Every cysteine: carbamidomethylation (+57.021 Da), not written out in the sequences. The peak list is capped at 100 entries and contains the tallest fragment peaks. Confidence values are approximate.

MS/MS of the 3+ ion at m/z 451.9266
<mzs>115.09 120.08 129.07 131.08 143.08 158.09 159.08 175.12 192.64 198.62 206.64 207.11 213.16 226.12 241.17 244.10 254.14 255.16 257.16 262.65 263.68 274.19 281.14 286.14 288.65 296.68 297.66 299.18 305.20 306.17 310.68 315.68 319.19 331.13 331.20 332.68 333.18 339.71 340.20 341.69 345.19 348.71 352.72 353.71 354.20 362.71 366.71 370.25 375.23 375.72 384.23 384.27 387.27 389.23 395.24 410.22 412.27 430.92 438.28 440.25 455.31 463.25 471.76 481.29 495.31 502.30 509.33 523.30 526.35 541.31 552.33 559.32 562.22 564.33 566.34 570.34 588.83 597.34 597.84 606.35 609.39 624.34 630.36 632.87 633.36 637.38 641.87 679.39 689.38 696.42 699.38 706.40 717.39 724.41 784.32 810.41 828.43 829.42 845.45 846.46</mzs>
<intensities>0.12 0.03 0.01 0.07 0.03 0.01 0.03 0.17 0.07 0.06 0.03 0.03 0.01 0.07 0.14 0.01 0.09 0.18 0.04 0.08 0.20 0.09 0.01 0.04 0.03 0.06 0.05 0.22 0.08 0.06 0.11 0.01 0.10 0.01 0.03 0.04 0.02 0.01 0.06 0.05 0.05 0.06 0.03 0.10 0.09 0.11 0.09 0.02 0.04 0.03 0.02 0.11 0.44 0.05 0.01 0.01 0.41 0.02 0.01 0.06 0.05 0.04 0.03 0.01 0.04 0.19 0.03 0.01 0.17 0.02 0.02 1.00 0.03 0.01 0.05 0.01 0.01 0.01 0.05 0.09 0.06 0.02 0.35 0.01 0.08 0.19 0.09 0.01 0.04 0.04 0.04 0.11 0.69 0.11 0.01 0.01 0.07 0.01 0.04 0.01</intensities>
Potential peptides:
1. [Carbamyl]-VRLPQSAGDLVR (prob. 0.99)
Share of listed intensity explained: 71%
Measured neutral mass: 1352.758 Da
Residues the ladder does not order: none
Peak annotations:
mz,ion
559.32,y_5
717.39,y_7
387.27,y_3
412.27,b_3
630.36,y_6
299.18,b_2
637.38,b_5
502.30,y_4
255.16,b_4++
175.12,y_1
115.09,a_1
706.40,b_6-H2O
724.41,b_6
384.27,a_3
310.68,b_5-NH3++
362.71,b_6++
353.71,b_6-H2O++
319.19,b_5++
606.35,y_11++
354.20,b_6-NH3++
274.19,y_2
828.43,y_8-NH3
226.12,int PQ
131.08,int SA-CO
609.39,a_5
389.23,b_7-H2O++
699.38,y_7-H2O
257.16,y_2-NH3
696.42,a_6
286.14,int GDL
495.31,int RLPQ
463.25,y_9-NH3++
845.45,y_8
143.08,b_1
159.08,int SA
471.76,y_9++
206.64,b_3++
509.33,b_4
370.25,y_3-NH3
541.31,y_5-H2O
315.68,y_6++
244.10,int AGD
129.07,int AG
213.16,int LV
395.24,b_3-NH3
331.13,int SAGD
158.09,y_1-NH3
597.34,y_11-H2O++

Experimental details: Organism of origin: Homo sapiens. The sample was digested using trypsin. The fragments were produced by HCD.